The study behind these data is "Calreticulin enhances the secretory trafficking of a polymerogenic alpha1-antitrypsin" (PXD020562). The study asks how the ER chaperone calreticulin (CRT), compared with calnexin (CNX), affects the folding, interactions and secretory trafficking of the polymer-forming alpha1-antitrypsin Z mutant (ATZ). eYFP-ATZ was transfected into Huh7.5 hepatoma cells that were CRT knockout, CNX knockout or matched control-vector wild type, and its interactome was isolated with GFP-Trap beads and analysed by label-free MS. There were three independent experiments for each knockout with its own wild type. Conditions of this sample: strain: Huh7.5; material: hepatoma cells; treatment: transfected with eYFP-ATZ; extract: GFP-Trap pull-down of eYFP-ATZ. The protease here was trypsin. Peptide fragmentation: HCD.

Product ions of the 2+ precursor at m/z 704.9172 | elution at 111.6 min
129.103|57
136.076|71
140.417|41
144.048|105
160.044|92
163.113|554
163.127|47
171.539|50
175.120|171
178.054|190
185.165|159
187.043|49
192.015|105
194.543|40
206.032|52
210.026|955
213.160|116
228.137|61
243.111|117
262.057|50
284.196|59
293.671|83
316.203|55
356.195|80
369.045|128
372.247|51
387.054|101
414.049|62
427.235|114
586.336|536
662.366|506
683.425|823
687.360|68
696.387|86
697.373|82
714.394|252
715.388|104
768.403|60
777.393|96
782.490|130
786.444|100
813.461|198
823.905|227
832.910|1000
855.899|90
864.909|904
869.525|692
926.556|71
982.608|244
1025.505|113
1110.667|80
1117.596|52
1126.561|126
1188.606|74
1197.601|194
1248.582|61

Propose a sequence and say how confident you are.
ALNQLSVPLGQLR (high, 99%)

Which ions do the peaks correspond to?
175.120 y1
356.195 LNQ internal
427.235 b4
683.425 y6
782.490 y7
869.525 y8
982.608 y9
1110.667 y10